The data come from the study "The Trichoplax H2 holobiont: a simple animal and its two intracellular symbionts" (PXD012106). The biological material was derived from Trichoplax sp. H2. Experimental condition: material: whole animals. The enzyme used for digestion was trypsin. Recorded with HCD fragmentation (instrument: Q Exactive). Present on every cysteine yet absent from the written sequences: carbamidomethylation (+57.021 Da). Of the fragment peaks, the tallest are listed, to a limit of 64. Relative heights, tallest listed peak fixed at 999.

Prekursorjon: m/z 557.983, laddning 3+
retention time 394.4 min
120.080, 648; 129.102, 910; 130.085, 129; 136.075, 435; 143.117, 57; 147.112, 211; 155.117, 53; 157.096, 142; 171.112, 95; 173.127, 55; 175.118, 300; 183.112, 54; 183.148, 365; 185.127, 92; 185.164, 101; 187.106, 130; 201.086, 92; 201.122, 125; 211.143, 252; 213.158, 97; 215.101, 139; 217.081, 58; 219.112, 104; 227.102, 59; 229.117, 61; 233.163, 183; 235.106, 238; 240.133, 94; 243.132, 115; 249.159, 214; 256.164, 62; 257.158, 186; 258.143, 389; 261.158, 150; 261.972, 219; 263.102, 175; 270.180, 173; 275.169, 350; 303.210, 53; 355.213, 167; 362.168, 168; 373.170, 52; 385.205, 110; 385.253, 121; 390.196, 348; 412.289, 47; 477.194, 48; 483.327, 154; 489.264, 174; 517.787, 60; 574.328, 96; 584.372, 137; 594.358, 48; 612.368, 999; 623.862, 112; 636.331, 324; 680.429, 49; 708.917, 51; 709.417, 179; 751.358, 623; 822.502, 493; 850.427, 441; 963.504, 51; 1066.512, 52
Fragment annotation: 120.080 is immonium F | 129.102 is y1-H2O | 130.085 is y1-NH3 | 143.117 is int. VA-CO | 147.112 is y1 | 171.112 is int. VA | 185.127 is int. AL | 185.164 is int. LV-CO | 187.106 is int. VD-CO | 201.086 is int. AE | 211.143 is b2-NH3 | 213.158 is int. LV | 215.101 is int. VD | 227.102 is int. EP | 233.163 is b5-H2O 2+ | 235.106 is int. DF-CO | 256.164 is int. ALA | 257.158 is y2-H2O | 258.143 is y2-NH3 | 263.102 is int. DF | 275.169 is y2 | 355.213 is b7 2+ | 362.168 is int. VDF | 373.170 is y3-NH3 | 385.205 is int. ALAE | 390.196 is y3 | 412.289 is b4 | 477.194 is int. DFVD | 483.327 is b5 | 489.264 is y4 | 584.372 is a6 | 594.358 is b6-H2O | 612.368 is b6 | 636.331 is y5 | 709.417 is b7 | 751.358 is y6 | 822.502 is b8 | 850.427 is y7 | 963.504 is y8
What it could be:
* KVALAEPLVDFVDQK, probability 99%
Modified residues: none
Molecular formula: C77H126N18O23
Theoretical neutral mass: 1670.9243 Da
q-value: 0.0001
Observed mass: 1670.927 Da
Residues the ladder does not order: K1-L4